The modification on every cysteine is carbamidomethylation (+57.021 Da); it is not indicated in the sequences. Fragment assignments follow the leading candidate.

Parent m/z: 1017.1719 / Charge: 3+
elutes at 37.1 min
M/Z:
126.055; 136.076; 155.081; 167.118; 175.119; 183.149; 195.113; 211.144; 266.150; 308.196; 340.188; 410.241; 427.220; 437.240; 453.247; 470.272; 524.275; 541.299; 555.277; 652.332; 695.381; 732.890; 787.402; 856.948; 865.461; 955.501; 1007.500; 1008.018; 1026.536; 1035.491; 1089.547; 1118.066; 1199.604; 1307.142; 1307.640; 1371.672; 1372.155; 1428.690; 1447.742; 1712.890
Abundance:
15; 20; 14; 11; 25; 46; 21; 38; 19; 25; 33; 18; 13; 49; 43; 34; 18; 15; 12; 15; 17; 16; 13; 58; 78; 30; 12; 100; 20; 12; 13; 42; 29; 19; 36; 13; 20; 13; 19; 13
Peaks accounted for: 1008.018 is y19^2 | 865.461 is y16^2 | 856.948 is y16-NH3^2 | 437.240 is b4 | 183.149 is int(PL-CO) | 453.247 is y4-NH3 | 1118.066 is y21^2 | 211.144 is int(PL) | 1307.640 is y24^2 M+1 | 470.272 is y4 | 340.188 is int(PLE) | 955.501 is y8 | 1199.604 is y22^2 | 175.119 is y1 | 308.196 is b3 | 195.113 is b2 | 136.076 is Y immonium | 1026.536 is y9 | 266.150 is int(PPA) | 1447.742 is y13-NH3 | 1307.142 is y24^2 | 524.275 is b5 | 695.381 is y6 | 732.890 is y13^2 | 652.332 is b6 | 155.081 is int(PG) | 1089.547 is y20^2 | 1371.672 is y25^2 | 427.220 is int(PLES) | 1712.890 is y16-NH3 | 1035.491 is b9 | 555.277 is int(PLESQ) | 167.118 is a2
Rank 1: PPLESQYGYPGMPPAPQGRAPYPQPPTR
Estimated confidence: secure, 99%
Mods: none | Elemental formula: C139H205N37O39S | Monoisotopic mass: 3048.4916 Da | Precursor mass error: +0.7 ppm | Share of listed intensity explained: 90%

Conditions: Sample details: run type: standard. Fragmentation by HCD. Origin: chemical peptide synthesis.